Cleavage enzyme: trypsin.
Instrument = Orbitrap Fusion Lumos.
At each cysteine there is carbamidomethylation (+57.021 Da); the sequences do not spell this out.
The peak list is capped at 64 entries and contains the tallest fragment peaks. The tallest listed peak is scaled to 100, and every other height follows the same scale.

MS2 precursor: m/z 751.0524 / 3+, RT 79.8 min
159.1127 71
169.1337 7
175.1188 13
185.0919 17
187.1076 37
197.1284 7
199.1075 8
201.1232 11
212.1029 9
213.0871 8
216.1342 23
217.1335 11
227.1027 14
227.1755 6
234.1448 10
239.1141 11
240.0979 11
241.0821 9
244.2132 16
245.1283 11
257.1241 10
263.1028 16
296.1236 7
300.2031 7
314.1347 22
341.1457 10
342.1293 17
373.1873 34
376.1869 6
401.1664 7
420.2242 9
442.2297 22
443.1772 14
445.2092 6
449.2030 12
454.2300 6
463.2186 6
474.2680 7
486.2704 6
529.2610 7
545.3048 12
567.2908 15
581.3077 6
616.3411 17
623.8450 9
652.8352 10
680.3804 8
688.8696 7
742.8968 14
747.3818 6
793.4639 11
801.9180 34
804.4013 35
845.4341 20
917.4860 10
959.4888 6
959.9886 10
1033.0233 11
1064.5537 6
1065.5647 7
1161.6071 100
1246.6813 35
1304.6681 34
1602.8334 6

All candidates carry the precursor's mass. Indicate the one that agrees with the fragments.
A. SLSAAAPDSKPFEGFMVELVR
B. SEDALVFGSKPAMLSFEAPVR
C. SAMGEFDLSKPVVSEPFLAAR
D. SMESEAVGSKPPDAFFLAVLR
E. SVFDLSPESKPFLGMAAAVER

E, peptide SVFDLSPESKPFLGMAAAVER.

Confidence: 0.99
Ions assigned: a2 159.1127, y1 175.1188, internal SP 185.0919, b2 187.1076, internal PE-CO 199.1075, internal LS 201.1232, internal SK 216.1342, internal PF-CO 217.1335, internal PE 227.1027, internal PF 245.1283, internal FD 263.1028, internal SPE-H2O 296.1236, internal SPE 314.1347, internal LGMA 373.1873, internal FDL 376.1869, internal SPES 401.1664, internal PESK 442.2297, b4 449.2030, internal FDLS 463.2186, y4 474.2680, y5 545.3048, y11²⁺ 581.3077, y6 616.3411, y13²⁺ 688.8696, y7 747.3818, y15²⁺ 801.9180, y8 804.4013, y16²⁺ 845.4341, y9 917.4860, y18²⁺ 959.4888, y18²⁺ 13C 959.9886, y19²⁺ 1033.0233, y10 1064.5537, y10 13C 1065.5647, y11 1161.6071, y15 1602.8334